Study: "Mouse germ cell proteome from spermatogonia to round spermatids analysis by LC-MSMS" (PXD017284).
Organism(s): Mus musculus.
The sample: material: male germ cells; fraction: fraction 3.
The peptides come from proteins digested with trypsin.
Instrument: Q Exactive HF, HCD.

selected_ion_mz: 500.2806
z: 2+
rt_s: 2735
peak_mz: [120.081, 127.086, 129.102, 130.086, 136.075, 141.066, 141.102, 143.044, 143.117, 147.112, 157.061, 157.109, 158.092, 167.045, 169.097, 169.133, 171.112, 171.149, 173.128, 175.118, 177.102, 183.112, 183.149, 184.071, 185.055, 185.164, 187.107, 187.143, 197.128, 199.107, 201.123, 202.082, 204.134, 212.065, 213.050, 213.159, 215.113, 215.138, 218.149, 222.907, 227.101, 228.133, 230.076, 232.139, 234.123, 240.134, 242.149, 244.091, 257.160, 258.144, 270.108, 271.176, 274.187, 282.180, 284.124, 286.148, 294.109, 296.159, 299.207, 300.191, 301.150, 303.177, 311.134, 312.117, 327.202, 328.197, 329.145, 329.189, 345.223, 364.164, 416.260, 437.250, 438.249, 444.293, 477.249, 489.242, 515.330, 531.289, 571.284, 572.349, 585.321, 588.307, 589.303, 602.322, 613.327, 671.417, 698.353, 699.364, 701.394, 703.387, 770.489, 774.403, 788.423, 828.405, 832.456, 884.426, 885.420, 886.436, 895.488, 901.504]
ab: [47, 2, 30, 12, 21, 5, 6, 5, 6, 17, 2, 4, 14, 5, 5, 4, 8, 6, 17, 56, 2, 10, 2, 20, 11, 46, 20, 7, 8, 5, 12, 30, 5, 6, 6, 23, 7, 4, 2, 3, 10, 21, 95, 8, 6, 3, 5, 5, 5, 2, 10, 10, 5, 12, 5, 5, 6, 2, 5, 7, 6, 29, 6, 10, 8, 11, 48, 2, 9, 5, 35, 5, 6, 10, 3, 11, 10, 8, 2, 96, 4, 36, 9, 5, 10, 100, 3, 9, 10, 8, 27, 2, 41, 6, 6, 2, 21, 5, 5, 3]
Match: NDVVGAVIGR (prob. 0.99)
Mods: none | Molecular formula: C42H74N14O14 | Calculated mass: 998.5509 Da | Matched intensity: 49% | Bonds covered: 8 of 9 | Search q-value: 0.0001 | Protein: RNA helicase (Ddx43, D3Z6P9) | Organism: Mus musculus | Precursor neutral mass: 998.547 Da | Stretches of unproven order: N1-D2
Fragment matches: 671.417 y7 | 572.349 y6 | 230.076 b2 | 175.118 y1 | 329.145 b3 | 185.164 VI-CO internal | 202.082 a2 | 770.489 y8 | 213.159 VI internal | 228.133 VGA internal | 158.092 y1-NH3 | 328.197 y3-NH3 | 444.293 y4 | 312.117 b3-NH3 | 515.330 y5 | 345.223 y3 | 171.112 AV internal | 232.139 y2 | 327.202 VVGA internal | 215.113 y2-NH3 | 311.134 b3-H2O | 301.150 a3 | 143.117 AV-CO internal | 212.065 b2-H2O | 213.050 b2-NH3 | 157.109 y1-H2O